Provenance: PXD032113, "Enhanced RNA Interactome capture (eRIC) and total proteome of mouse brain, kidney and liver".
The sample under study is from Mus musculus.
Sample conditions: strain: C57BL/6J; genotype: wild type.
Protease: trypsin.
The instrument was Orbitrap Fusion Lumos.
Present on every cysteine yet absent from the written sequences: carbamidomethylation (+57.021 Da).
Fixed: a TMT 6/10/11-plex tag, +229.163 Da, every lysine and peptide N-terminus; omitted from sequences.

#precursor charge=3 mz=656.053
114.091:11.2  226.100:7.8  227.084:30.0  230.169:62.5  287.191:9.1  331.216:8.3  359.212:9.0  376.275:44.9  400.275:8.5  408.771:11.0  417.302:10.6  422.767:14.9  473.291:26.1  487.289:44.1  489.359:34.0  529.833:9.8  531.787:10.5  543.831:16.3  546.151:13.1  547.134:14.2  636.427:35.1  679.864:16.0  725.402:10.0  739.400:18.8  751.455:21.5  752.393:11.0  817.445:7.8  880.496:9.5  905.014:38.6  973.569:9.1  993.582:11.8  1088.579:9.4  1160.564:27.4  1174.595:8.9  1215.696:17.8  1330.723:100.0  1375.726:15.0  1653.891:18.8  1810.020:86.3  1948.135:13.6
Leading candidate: EKQELEDFLK
Confidence in the match: 0.99
Competing matches: none in contention
Chemical formula: C81[13C]12H151N16[15N]3O26
Share of listed intensity explained: 52%
Bond coverage: 8 of 9
Source protein: Rab GTPase-binding effector protein 1 (Rabep1, O35551)
Protein's organism: Mus musculus
Residues the ladder does not order: K2-Q3
Assigned peaks:
y(1)	376.275
y(2)	489.359
y(3)	636.427
y(4)	751.455
y(5)	880.496
y(6)	993.582
b(1)	359.212
b(3)^2+	422.767
b(4)	973.569
b(4)^2+	487.289
b(5)^2+	543.831
b(6)	1215.696
b(7)	1330.723
b(8)^2+	739.400
a(1)	331.216
intact tag	230.169